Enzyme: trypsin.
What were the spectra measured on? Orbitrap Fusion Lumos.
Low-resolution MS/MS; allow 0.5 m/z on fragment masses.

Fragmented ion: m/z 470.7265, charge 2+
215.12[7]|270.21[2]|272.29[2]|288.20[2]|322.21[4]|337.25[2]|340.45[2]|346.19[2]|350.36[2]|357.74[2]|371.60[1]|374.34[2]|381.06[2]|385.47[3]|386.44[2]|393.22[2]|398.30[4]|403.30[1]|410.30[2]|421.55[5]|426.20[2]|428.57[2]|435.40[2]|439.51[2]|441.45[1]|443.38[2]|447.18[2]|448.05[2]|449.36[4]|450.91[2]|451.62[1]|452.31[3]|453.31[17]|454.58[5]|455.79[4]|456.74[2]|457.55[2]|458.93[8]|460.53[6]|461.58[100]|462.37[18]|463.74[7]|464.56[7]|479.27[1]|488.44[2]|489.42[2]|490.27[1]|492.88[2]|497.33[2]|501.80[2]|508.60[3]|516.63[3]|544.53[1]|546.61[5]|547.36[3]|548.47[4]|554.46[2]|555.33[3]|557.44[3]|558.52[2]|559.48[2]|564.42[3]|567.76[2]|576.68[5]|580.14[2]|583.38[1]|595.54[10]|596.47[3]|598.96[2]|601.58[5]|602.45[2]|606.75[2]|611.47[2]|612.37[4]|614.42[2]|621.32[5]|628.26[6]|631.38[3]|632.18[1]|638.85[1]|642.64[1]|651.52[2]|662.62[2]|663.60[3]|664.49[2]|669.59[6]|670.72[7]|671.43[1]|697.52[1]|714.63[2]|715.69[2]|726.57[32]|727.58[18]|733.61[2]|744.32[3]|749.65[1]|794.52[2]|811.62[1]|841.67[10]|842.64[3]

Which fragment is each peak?
y4 at 508.60, y5 +S at 595.54, y6 +M at 726.57, y7 +D at 841.67, b3 +VDM at 346.19, b5 +SD at 548.47, b7 +FV at 794.52, precursor-H2O++ at 461.58, y5 iso1 at 596.47, y6 iso1 at 727.58, y7 iso1 at 842.64

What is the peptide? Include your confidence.
VDMSDFVK
Estimated probability: 95%
Not ruled out: none

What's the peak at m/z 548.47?
That's b5 at m/z 548.47, in other words the first 5 residues (VDMSD), charge 1+.